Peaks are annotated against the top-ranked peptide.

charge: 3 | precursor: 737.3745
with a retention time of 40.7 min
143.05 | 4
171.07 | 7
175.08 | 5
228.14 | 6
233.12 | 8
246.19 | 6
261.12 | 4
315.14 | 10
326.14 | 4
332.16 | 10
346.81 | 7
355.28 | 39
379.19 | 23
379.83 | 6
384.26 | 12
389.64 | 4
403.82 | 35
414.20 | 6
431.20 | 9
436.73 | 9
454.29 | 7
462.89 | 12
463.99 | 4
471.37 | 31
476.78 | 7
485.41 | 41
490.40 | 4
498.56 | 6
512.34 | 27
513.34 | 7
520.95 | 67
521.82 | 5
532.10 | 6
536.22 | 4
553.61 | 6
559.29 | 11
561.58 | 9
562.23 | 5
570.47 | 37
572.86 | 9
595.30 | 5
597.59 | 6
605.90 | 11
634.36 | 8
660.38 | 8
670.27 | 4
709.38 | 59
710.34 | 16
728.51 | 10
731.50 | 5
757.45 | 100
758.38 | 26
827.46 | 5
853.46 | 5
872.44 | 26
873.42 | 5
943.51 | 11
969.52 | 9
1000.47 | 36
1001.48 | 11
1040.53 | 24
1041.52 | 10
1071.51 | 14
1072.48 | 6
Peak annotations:
757.45 y7
520.95 b9^2
709.38 b6
485.41 b8^2
355.28 b6^2
570.47 b10^2
1000.47 y10
403.82 b7^2
758.38 y7 13C
872.44 y8
1040.53 b9
379.19 y7^2
710.34 b6 13C
1071.51 y11
384.26 b3
605.90 b11^2
943.51 y9
559.29 y5
1001.48 y10 13C
1041.52 b9 13C
431.20 y4
436.73 y8^2
969.52 b8
634.36 b12^2
660.38 y6
246.19 y2
414.20 y4-NH3
1072.48 y11 13C
228.14 y2-H2O
175.08 y1
595.30 b5
873.42 y8 13C
536.22 y11^2
Sequence: RLNPNNPYAVAGADPTQNAAR
Chance of being right: 99%
Calculated monoisotopic mass: 2209.0988 Da; Precursor error: +1.3 ppm; Bonds covered: 16 of 20; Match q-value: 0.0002; Precursor neutral mass: 2209.102 Da

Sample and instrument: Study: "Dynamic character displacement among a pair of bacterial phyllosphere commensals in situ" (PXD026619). Organisms in this study: Rhizobium sp. Leaf68 and Sphingomonas sp. Leaf257. Digestion: trypsin. The peptide ions were fragmented by HCD; the mass spectrometer was Orbitrap Fusion. Low-resolution MS/MS; allow 0.5 m/z on fragment masses.